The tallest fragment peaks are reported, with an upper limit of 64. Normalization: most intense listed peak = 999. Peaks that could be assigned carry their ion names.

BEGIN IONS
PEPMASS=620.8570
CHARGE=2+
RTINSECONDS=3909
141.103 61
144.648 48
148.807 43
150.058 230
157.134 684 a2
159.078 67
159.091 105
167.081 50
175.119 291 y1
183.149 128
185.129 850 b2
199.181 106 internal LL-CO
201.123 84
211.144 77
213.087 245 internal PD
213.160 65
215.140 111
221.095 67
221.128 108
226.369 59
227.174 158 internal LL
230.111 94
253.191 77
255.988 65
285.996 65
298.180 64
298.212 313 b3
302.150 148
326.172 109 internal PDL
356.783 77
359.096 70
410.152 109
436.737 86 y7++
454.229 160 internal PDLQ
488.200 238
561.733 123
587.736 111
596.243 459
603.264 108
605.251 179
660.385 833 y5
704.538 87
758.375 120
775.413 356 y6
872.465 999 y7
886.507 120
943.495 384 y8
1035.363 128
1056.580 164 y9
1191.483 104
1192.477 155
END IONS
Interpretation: ALLAPDLQMLR (prob. 0.99)
Calculated mass: 1239.7009 Da
Precursor mass error: -1.2 ppm
Share of listed intensity explained: 59%
Cleavages seen: 6 of 10
Protein match: Nucleolar protein 2 (MMYC01_202946, A0A175WAP1)
Residues: 231-241
Species: Madurella mycetomatis
Neutral mass: 1239.699 Da
Residues the ladder does not order: A1-L2, L7-L10

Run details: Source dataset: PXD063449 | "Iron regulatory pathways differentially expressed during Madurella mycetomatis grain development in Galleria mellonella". Organism: Madurella mycetomatis. Experimental condition: strain: MM55; material: mycelia; treatment: iron limitation; time: 7 days; medium: iron-deplete yeast nitrogen base with glucose and glutamine, pH 6.5; extract: SDS lysate, FASP tryptic digest. Digestion was done with trypsin. Spectra were recorded on Q Exactive using HCD fragmentation.